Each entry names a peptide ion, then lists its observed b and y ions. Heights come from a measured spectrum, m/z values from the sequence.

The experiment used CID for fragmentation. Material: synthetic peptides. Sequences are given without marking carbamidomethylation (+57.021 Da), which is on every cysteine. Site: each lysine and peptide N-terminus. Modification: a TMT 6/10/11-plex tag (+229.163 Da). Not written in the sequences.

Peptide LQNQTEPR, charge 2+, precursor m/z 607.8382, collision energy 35
• 175.119,30 = y1
• 272.172,559 = y2
• 315.664,30 = y5++
• 343.254,70 = b1
• 471.313,70 = b2
• 502.262,30 = y4
• 585.356,140 = b3
• 630.321,20 = y5
• 713.414,80 = b4
• 744.363,60 = y6
• 814.462,90 = b5
• 872.422,110 = y7
• 943.505,999 = b6
• 1040.557,40 = b7

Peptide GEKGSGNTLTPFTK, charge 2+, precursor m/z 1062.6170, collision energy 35
• 376.276,110 = y1
• 416.234,30 = b2
• 477.323,150 = y2
• 544.809,20 = b7++
• 595.333,30 = b8++
• 624.392,40 = y3
• 651.875,40 = b9++
• 702.398,80 = b10++
• 721.445,999 = y4
• 750.925,10 = b11++
• 773.492,100 = b3
• 822.492,270 = y5
• 824.459,50 = b12++
• 830.514,60 = b4
• 855.004,190 = y12++
• 874.983,20 = b13++
• 917.546,60 = b5
• 919.525,20 = y13++
• 935.576,80 = y6
• 974.567,70 = b6
• 1036.624,70 = y7
• 1088.610,120 = b7
• 1150.667,30 = y8
• 1189.658,90 = b8
• 1207.688,60 = y9
• 1294.720,40 = y10
• 1302.742,260 = b9
• 1351.742,110 = y11
• 1403.789,529 = b10
• 1647.911,60 = b12
• 1709.000,20 = y12
• 1748.958,60 = b13

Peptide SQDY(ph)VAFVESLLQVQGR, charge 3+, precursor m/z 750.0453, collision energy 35
• 230.137,69 = y4++
• 232.140,344 = y2
• 360.199,413 = y3
• 445.261,69 = b2
• 459.267,723 = y4
• 560.288,34 = b3
• 564.822,69 = y10++
• 587.326,930 = y5
• 638.356,69 = y11++
• 673.875,69 = y12++
• 700.410,999 = y6
• 723.409,138 = y13++
• 803.317,69 = b4
• 813.494,138 = y7
• 844.924,34 = y14++
• 900.526,207 = y8
• 902.386,172 = b5
• 973.423,448 = b6
• 1029.569,172 = y9
• 1120.491,448 = b7
• 1128.637,34 = y10
• 1219.560,241 = b8
• 1348.602,69 = b9
• 1661.802,34 = b12

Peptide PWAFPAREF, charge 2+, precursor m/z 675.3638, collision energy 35
• 419.216,42 = y7++
• 451.230,42 = y3
• 512.256,21 = y8++
• 513.302,312 = b2
• 522.267,62 = y4
• 528.303,895 = b7++
• 584.339,728 = b3
• 592.824,937 = b8++
• 619.320,520 = y5
• 731.408,999 = b4
• 766.388,395 = y6
• 828.461,42 = b5
• 837.425,375 = y7
• 899.498,208 = b6
• 1023.505,187 = y8

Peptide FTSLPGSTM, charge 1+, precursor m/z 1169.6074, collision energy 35
• 377.239,70 = b1
• 478.286,120 = b2
• 492.212,70 = y5
• 565.318,460 = b3
• 605.296,20 = y6
• 678.402,999 = b4
• 775.455,30 = b5
• 832.477,70 = b6
• 919.509,190 = b7
• 1020.556,210 = b8

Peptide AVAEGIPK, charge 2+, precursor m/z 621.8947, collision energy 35
• 301.207,180 = b1
• 376.276,60 = y1
• 400.276,200 = b2
• 471.313,140 = b3
• 473.328,999 = y2
• 586.413,40 = y3
• 600.355,250 = b4
• 643.434,220 = y4
• 657.377,290 = b5
• 770.461,539 = b6
• 772.477,110 = y5
• 843.514,220 = y6
• 942.582,120 = y7

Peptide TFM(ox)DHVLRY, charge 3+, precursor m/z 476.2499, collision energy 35
• 182.081,378 = y1
• 331.218,54 = b1
• 338.182,135 = y2
• 344.200,729 = y5++
• 401.714,135 = y6++
• 439.207,540 = b5++
• 451.266,999 = y3
• 478.286,27 = b2
• 488.742,162 = b6++
• 545.284,108 = b7++
• 548.766,27 = y8++
• 550.335,918 = y4
• 623.334,81 = b8++
• 625.322,81 = b3
• 687.394,81 = y5
• 740.349,270 = b4
• 802.421,54 = y6

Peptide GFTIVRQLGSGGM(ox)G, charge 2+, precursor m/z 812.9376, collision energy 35
• 280.096,23 = y3
• 287.192,114 = b1
• 337.118,34 = y4
• 424.150,45 = y5
• 434.260,284 = b2
• 481.171,114 = y6
• 516.314,170 = b7++
• 535.308,307 = b3
• 572.856,386 = b8++
• 594.255,91 = y7
• 596.311,11 = y12++
• 601.366,295 = b9++
• 644.882,477 = b10++
• 648.392,534 = b4
• 669.845,34 = y13++
• 673.393,431 = b11++
• 701.904,999 = b12++
• 722.314,79 = y8
• 747.460,601 = b5
• 775.422,329 = b13++
• 878.415,284 = y9
• 903.561,329 = b6
• 977.483,284 = y10
• 1031.620,170 = b7
• 1090.567,170 = y11
• 1144.704,500 = b8
• 1191.615,238 = y12
• 1201.725,193 = b9
• 1288.757,102 = b10
• 1338.683,91 = y13
• 1345.779,57 = b11
• 1402.800,238 = b12